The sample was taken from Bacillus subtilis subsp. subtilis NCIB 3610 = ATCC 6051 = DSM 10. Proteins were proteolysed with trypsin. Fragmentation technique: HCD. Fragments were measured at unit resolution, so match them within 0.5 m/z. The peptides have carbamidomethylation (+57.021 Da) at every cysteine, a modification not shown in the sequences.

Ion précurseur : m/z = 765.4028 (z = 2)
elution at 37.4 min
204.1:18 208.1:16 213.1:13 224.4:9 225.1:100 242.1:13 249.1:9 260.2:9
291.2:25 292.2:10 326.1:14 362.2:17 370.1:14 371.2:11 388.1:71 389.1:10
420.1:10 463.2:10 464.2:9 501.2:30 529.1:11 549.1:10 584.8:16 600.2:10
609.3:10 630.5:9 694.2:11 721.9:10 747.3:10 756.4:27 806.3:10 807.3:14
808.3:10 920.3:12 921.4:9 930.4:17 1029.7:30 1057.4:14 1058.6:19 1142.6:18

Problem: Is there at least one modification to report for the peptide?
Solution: No reportable modification.

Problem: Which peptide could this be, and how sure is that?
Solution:
1. SHYLVNADELQIK [very strong, 99%]

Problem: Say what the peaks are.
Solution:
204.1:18 [none] 208.1:16 [none] 213.1:13 [none] 224.4:9 [none] 225.1:100 [b(2)] 242.1:13 [y(2)-H2O] 249.1:9 [none] 260.2:9 [y(2)]
291.2:25 [none] 292.2:10 [none] 326.1:14 [none] 362.2:17 [none] 370.1:14 [b(3)-H2O or y(3)-H2O] 371.2:11 [none] 388.1:71 [b(3) or y(3)] 389.1:10 [none]
420.1:10 [none] 463.2:10 [none] 464.2:9 [none] 501.2:30 [b(4) or y(4)] 529.1:11 [none] 549.1:10 [none] 584.8:16 [none] 600.2:10 [b(5)]
609.3:10 [none] 630.5:9 [y(5)] 694.2:11 [none] 721.9:10 [y(12) 2+] 747.3:10 [none] 756.4:27 [prec-H2O 2+] 806.3:10 [none] 807.3:14 [none]
808.3:10 [none] 920.3:12 [none] 921.4:9 [none] 930.4:17 [y(8)] 1029.7:30 [y(9)] 1057.4:14 [none] 1058.6:19 [none] 1142.6:18 [b(10) or y(10)]

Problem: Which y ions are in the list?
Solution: y2, y5, y8, y9 and y12.

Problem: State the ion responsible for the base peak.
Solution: The ion b(2) gives the peak at m/z 225.1; it corresponds to the first 2 residues (SH), charge 1+.

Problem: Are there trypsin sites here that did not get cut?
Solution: The peptide contains none.